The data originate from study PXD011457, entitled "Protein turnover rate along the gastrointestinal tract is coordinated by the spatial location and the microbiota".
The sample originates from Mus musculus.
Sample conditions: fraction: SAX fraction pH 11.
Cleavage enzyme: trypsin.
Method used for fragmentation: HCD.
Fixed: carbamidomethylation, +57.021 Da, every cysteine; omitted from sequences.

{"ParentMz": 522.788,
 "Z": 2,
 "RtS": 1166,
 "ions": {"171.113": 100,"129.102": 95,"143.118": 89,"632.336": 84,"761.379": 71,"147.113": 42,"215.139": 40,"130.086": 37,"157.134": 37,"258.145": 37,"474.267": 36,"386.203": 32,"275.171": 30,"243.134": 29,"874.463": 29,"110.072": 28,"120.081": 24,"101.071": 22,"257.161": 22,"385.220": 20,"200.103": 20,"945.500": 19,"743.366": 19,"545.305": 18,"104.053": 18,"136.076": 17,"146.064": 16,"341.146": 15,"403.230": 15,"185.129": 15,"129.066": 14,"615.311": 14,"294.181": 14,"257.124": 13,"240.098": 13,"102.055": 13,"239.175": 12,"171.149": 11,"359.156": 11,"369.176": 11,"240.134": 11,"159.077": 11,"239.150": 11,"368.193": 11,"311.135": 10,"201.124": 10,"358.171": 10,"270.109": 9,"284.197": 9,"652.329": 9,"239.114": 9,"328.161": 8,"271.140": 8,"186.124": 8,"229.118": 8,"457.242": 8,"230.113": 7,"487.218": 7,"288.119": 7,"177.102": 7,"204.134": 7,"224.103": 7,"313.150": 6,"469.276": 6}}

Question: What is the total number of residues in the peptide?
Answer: It has 10 residues.

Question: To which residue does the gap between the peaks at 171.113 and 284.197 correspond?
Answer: Gap of 113.084 observed, consistent with residue mass 113.084 for leucine or isoleucine (L/I).

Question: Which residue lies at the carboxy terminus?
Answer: The residue is lysine (K).

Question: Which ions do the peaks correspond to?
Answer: {"101.071": "Imm-Q", "102.055": "Imm-E", "129.102": "y1-H2O", "130.086": "y1-NH3", "143.118": "a2", "147.113": "y1", "157.134": "internal AI-CO", "159.077": "internal SA", "171.113": "b2", "185.129": "internal AI", "200.103": "internal AQ", "215.139": "internal IE-CO", "230.113": "internal SAA", "243.134": "internal IE", "257.124": "internal QQ", "257.161": "y2-H2O", "258.145": "y2-NH3", "270.109": "internal ESA-H2O", "271.140": "internal AAQ", "275.171": "y2", "284.197": "b3", "288.119": "internal ESA", "328.161": "internal AQQ", "358.171": "internal SAAQ", "359.156": "internal ESAA", "385.220": "y3-H2O", "386.203": "y3-NH3", "403.230": "y3", "457.242": "y4-NH3", "474.267": "y4", "545.305": "y5", "615.311": "y6-NH3", "632.336": "y6", "743.366": "y7-H2O", "761.379": "y7", "874.463": "y8", "945.500": "y9"}

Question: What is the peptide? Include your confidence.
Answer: VAIESAAQQK
Confidence: confident
Alternatives: none in contention